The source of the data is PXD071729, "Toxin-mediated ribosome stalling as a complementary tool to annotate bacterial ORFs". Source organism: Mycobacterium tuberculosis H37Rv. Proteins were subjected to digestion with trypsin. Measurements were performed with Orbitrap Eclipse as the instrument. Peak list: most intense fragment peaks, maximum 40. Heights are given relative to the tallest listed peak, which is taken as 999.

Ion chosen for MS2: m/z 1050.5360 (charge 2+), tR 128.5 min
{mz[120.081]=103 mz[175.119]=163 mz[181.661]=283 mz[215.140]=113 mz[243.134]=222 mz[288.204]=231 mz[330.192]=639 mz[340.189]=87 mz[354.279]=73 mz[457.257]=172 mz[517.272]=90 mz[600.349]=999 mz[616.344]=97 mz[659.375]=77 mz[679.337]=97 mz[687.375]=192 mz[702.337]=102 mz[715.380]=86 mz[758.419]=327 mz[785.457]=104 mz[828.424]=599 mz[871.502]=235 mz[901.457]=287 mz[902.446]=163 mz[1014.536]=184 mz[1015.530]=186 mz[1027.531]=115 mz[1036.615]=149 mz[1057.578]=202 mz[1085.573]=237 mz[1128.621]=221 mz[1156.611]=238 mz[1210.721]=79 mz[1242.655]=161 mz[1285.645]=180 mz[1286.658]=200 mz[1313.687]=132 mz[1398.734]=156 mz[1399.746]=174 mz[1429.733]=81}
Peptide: ADSTDVLLEAAIWDPAAVSR
Est. probability: 90%
Not ruled out: none
Share of listed intensity explained: 37%; Source protein: Phenylalanine--tRNA ligase beta subunit (pheT, P9WFU1); Position in protein: 336-355; Observed mass: 2099.057 Da; Stretches of unproven order: A1-L7, P15-S19
Peak assignments:
175.119 → y1
600.349 → y6
715.380 → y7
901.457 → y8
1014.536 → y9
1085.573 → y10
1156.611 → y11
1285.645 → y12
1398.734 → y13
702.337 → b7
1286.658 → y12 iso1
1399.746 → y13 iso1
Apparently also in the isolation window: LELTESDANAWIAAVNDLR (2+, m/z 1051.03): b2 243.134, y2 288.204, y4 517.272, y5 616.344, y6 687.375, y7 758.419, y8 871.502, y9 1057.578, y10 1128.621, y11 1242.655, y12 1313.687